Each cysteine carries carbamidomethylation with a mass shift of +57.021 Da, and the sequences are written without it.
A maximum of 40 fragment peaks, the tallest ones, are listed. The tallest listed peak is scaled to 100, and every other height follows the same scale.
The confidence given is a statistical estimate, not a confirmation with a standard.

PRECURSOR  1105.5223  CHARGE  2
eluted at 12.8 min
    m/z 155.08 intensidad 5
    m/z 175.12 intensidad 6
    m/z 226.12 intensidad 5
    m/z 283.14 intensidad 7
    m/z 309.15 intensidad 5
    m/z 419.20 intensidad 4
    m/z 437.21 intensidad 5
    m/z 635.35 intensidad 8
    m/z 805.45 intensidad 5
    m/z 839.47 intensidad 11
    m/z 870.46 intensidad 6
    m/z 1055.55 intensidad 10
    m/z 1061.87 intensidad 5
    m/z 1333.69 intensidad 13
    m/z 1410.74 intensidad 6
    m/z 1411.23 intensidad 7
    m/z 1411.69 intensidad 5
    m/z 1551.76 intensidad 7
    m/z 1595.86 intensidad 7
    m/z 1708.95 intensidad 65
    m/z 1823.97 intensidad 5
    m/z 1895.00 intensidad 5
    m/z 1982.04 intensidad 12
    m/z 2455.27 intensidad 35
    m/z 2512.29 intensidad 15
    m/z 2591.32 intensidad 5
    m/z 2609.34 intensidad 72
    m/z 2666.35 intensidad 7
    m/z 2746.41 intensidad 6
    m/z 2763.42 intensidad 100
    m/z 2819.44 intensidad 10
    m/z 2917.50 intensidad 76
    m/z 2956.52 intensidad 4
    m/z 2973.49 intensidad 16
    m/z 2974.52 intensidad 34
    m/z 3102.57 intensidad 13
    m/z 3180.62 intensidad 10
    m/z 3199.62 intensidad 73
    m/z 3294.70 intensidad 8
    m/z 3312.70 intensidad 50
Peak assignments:
y6	635.35
y8	805.45
Best match: GIGMGNIGPAGM(ox)GM(ox)EGIGFGINK (speculative, 25%) / GIGM(ox)GNIGPAGM(ox)GMEGIGFGINK (speculative, 10%) / GIGM(ox)GNLGPAGM(ox)GMEGIGFGINK (speculative, 10%) / GIGM(ox)GNIGPAGMGM(ox)EGIGFGINK (speculative, 10%) / something else (tentative, 45%)
Measured neutral mass: 2209.030 Da
Likely also present: IPGAGPGPGPGPTFQSADLGPTLMTRPGQPALTR, charge 3, m/z 1104.91; its peaks: y1 175.12, y8 839.47, y15 1595.86, y16 1708.95, y17 1823.97, y18 1895.00, y19 1982.04, y23 2455.27, y24 2512.29, y25 2609.34, y27 2763.42, y29 2917.50, y30 2974.52, y32 3102.57, y33 3199.62

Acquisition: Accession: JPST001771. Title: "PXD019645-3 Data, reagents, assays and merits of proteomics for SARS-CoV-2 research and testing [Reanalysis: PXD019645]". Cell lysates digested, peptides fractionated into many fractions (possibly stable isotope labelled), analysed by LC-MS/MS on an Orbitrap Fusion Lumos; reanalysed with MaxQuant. The sample: material: cells. Protease for the digest: trypsin. The instrument was Orbitrap Fusion Lumos.